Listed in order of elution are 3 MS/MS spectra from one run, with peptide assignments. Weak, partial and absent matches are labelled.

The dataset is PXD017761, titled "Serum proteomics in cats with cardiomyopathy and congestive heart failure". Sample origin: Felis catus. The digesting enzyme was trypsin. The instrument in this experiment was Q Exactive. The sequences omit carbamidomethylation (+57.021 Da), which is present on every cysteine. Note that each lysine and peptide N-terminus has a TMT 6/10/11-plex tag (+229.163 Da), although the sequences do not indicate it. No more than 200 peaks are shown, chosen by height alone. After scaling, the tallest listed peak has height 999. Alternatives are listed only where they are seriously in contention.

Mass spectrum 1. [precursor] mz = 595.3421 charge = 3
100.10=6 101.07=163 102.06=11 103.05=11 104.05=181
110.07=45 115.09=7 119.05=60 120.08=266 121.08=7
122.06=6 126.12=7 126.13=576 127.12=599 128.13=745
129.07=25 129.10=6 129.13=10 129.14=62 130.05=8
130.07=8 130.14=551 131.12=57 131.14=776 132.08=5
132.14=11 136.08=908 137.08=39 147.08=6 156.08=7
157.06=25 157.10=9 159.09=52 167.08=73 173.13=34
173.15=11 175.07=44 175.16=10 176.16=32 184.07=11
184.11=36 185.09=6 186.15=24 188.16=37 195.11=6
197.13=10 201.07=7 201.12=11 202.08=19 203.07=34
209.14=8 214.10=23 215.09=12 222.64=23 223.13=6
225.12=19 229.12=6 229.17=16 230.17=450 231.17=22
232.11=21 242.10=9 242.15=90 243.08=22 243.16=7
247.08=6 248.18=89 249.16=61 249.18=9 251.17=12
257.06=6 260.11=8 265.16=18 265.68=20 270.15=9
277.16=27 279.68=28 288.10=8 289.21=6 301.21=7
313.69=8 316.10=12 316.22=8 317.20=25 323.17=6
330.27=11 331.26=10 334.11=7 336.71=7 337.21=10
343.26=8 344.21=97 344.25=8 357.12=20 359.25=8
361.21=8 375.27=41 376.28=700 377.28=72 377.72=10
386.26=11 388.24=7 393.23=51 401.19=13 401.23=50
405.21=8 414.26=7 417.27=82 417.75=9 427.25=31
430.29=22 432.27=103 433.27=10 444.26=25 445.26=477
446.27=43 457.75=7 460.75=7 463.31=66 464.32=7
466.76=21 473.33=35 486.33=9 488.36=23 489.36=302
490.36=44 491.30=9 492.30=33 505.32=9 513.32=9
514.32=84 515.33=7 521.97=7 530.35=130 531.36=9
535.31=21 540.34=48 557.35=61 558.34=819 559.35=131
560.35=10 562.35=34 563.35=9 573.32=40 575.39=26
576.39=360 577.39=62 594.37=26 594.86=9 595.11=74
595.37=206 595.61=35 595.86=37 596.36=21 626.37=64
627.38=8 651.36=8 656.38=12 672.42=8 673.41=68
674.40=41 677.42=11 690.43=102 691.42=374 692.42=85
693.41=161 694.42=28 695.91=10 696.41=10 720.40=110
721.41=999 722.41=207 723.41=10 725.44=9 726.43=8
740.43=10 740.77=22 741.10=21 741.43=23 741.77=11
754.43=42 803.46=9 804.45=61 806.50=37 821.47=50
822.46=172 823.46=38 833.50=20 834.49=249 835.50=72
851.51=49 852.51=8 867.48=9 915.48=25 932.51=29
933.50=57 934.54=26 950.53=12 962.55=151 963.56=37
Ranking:
* NTLYLQMDSLK [85%]
* something else [15%]
Peaks accounted for: 101.07 imm. Q | 104.05 imm. M | 126.12 reporter | 126.13 reporter | 127.12 reporter | 128.13 reporter | 129.13 reporter | 129.14 reporter | 130.14 reporter | 131.14 reporter | 132.14 reporter isotope | 136.08 imm. Y | 137.08 imm. Y isotope | 173.13 int. SL-CO | 175.07 int. DS-CO | 201.12 int. SL | 203.07 int. DS | 230.17 intact tag | 231.17 intact tag isotope | 232.11 int. QM-CO | 242.15 int. LQ | 243.16 int. LQ isotope | 247.08 int. MD | 249.16 int. LY-CO | 260.11 int. QM | 277.16 int. LY | 316.10 int. MDS-H2O | 316.22 a1 | 334.11 int. MDS | 337.21 y4-H2O²⁺ | 344.21 b1 | 359.25 y1-NH3 | 376.28 y1 | 377.28 y1 isotope | 405.21 int. YLQ | 417.27 a2 | 427.25 b2-H2O | 445.26 b2 | 446.27 b2 isotope | 466.76 y6-H2O²⁺ | 489.36 y2 | 490.36 y2 isotope | 530.35 a3 | 531.36 a3 isotope | 540.34 b3-H2O | 558.34 b3 | 559.35 b3 isotope | 560.35 b3 2nd isotope | 576.39 y3 | 577.39 y3 isotope | 673.41 y4-H2O | 674.40 y4-NH3 | 691.42 y4 | 693.41 a4 | 694.42 a4 isotope | 721.41 b4 | 722.41 b4 isotope | 723.41 b4 2nd isotope | 804.45 y5-H2O | 806.50 a5 | 822.46 y5 | 823.46 y5 isotope | 834.49 b5 | 835.50 b5 isotope | 932.51 y6-H2O | 933.50 y6-NH3 | 950.53 y6 | 962.55 b6 | 963.56 b6 isotope

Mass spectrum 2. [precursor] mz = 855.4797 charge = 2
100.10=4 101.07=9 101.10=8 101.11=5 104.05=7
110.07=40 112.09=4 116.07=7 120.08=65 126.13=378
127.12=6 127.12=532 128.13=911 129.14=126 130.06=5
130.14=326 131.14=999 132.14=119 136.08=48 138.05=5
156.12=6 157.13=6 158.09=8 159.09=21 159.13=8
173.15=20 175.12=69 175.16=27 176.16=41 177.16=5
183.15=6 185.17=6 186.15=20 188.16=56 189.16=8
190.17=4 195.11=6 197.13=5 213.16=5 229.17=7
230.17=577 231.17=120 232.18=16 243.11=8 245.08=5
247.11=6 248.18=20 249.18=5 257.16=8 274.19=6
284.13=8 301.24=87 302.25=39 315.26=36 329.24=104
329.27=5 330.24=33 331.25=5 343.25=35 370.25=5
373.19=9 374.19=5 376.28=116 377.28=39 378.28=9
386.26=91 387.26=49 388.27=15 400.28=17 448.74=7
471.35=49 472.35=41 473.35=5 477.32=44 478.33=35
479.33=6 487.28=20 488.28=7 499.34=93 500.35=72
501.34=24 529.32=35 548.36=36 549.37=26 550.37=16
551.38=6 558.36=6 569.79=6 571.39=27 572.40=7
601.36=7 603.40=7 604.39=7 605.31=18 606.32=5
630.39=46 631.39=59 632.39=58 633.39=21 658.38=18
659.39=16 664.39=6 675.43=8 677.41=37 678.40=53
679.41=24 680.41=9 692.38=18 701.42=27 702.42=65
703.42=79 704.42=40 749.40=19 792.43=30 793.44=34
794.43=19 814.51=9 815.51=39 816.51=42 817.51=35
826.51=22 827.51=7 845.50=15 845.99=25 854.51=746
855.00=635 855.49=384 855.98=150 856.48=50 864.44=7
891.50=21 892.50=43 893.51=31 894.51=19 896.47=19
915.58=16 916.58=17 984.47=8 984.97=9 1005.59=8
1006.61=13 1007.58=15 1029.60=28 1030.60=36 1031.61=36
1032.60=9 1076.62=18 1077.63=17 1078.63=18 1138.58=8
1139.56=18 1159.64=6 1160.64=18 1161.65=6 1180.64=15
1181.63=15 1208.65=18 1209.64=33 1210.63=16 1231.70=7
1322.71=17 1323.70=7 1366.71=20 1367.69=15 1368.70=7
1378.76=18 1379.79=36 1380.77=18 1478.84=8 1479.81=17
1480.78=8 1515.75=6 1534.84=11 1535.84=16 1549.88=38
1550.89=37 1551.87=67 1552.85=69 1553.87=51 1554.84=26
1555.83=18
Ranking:
* LGEYGFQNALLVR via the M+1 peak [35%]
* LGEYGFQN[+0.9840]ALLVR [25%]
* something else [40%]
Peaks accounted for (first sequence): 101.07 imm. Q | 112.09 imm. R-NH3 | 120.08 imm. F | 126.13 reporter | 127.12 reporter | 128.13 reporter | 129.14 reporter | 130.14 reporter | 131.14 reporter | 132.14 reporter isotope | 136.08 imm. Y | 158.09 y1-NH3 | 175.12 y1 | 230.17 intact tag | 231.17 intact tag isotope | 232.18 intact tag 2nd isotope | 257.16 y2-NH3 | 274.19 y2 | 315.26 a1 | 343.25 b1 | 370.25 y3-NH3 | 400.28 b2 | 529.32 b3 | 571.39 y5 | 572.40 y5 isotope | 664.39 a4 | 692.38 b4 | 749.40 b5 | 896.47 b6 | 1138.58 b8 | 1180.64 y10 | 1322.71 b10 | 1366.71 y12 | 1534.84 b12 | 1535.84 b12 isotope

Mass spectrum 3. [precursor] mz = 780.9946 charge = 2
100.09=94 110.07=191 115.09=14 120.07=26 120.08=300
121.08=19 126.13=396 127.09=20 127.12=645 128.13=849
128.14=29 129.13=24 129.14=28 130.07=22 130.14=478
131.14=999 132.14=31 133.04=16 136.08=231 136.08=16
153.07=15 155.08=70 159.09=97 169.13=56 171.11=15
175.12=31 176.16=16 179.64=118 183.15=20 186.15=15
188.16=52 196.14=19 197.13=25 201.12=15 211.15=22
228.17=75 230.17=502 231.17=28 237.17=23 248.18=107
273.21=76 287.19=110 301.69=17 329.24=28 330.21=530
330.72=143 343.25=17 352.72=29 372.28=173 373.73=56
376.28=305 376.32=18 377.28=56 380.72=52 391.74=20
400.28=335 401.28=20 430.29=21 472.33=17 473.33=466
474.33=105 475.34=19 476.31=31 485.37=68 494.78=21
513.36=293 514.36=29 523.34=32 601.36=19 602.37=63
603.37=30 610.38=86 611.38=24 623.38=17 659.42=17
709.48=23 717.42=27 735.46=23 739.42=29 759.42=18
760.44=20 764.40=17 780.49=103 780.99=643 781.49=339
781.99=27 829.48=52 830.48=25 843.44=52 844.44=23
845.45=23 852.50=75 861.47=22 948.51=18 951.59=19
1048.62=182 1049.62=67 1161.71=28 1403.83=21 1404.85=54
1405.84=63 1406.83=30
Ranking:
* GLLPVLESFK [99%]
Peaks accounted for: 120.08 imm. F | 121.08 imm. F isotope | 126.13 reporter | 127.12 reporter | 128.13 reporter | 129.13 reporter | 129.14 reporter | 130.14 reporter | 131.14 reporter | 132.14 reporter isotope | 230.17 intact tag | 231.17 intact tag isotope | 287.19 b1 | 372.28 a2 | 376.28 y1 | 377.28 y1 isotope | 400.28 b2 | 401.28 b2 isotope | 485.37 a3 | 513.36 b3 | 514.36 b3 isotope | 523.34 y2 | 610.38 y3 | 611.38 y3 isotope | 709.48 b5 | 739.42 y4 | 780.99 prec²⁺ | 781.49 prec²⁺ isotope | 781.99 prec²⁺ 2nd isotope | 852.50 y5 | 1048.62 y7 | 1049.62 y7 isotope | 1161.71 y8